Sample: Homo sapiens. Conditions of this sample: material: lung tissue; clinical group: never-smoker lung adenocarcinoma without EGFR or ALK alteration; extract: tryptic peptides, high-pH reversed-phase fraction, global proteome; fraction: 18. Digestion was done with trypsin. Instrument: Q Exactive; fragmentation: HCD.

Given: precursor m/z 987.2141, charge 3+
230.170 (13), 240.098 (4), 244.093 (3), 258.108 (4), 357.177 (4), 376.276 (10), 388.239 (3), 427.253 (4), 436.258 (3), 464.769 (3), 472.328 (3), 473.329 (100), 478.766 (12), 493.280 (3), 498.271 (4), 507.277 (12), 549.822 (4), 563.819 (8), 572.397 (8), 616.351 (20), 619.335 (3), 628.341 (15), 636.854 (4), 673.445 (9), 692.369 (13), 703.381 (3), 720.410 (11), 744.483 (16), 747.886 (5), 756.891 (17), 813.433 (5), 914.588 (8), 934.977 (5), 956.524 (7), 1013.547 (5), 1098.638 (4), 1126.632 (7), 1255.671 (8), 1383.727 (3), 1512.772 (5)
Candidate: (tmt)-ASLDSM(ox)LGGLEQELQDLGIATVPK(tmt) [90%]
Modifications: a TMT 6/10/11-plex tag on the N-terminus, oxidation on M6 and a TMT 6/10/11-plex tag on K24
Monoisotopic mass: 2958.5989 Da
Precursor error: +7.3 ppm
Intensity explained: 63%
Cleavages seen: 9 of 23
Observed mass: 2958.620 Da
Identified fragments:
- 376.276: y(1)
- 473.329: y(2)
- 572.397: y(3)
- 673.445: y(4)
- 744.483: y(5)
- 914.588: y(7)
- 388.239: b(2)
- 616.351: b(4)
- 703.381: b(5)
- 956.524: b(8)-CH4SO
- 1013.547: b(9)-CH4SO
- 1126.632: b(10)-CH4SO
- 1255.671: b(11)-CH4SO
- 1383.727: b(12)-CH4SO
- 1512.772: b(13)-CH4SO
- 240.098: int(EQ-H2O)
- 244.093: int(QD)
- 258.108: int(EQ)
- 357.177: int(LQD)
- 230.170: whole tag